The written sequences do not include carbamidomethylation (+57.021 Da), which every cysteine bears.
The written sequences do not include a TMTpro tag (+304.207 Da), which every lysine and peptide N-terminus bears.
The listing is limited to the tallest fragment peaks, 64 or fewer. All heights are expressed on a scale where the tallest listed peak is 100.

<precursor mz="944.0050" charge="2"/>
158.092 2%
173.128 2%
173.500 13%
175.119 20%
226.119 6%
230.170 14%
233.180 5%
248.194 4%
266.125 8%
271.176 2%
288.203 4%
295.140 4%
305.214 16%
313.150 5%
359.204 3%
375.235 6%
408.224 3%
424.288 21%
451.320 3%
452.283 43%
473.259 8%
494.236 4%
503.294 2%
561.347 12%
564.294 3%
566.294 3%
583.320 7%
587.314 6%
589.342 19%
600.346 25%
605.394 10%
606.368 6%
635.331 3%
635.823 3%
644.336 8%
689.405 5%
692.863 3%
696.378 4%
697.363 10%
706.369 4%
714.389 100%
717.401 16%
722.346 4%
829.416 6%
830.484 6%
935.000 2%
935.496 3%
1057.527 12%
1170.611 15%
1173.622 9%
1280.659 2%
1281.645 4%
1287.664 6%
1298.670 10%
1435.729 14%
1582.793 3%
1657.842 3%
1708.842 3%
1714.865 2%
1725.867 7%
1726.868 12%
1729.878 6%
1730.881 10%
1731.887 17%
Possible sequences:
* FHQLDIDNPQSIR (confidence 99%)
Calculated mass: 1885.9971 Da
Precursor error: -0.9 ppm
Cleavages seen: 11 of 12
Observed mass: 1885.995 Da
Residues whose order the peaks leave open: D5-I6
What each peak is: y1-NH3 at 158.092, y1 at 175.119, PQ internal at 226.119, HQ internal at 266.125, y2-NH3 at 271.176, y2 at 288.203, PQS-H2O internal at 295.140, whole tag at 305.214, PQS internal at 313.150, y3 at 375.235, a1 at 424.288, b1 at 452.283, HQLD internal at 494.236, y4 at 503.294, a2 at 561.347, y5-NH3 at 583.320, b7^2+ at 587.314, b2 at 589.342, y5 at 600.346, b8-H2O^2+ at 635.331, b8-NH3^2+ at 635.823, b8^2+ at 644.336, a3 at 689.405, b9^2+ at 692.863, y6-H2O at 696.378, y6-NH3 at 697.363, y6 at 714.389, b3 at 717.401, y7 at 829.416, b4 at 830.484, precursor-H2O^2+ at 935.000, precursor-NH3^2+ at 935.496, y9 at 1057.527, y10 at 1170.611, b7 at 1173.622, y11-H2O at 1280.659, y11-NH3 at 1281.645, b8 at 1287.664, y11 at 1298.670, y12 at 1435.729, b11-NH3 at 1582.793

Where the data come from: The biological material was derived from Rattus norvegicus. The sample: material: whole brain. Proteins were digested with trypsin. Spectra from Orbitrap Fusion, fragmentation method HCD.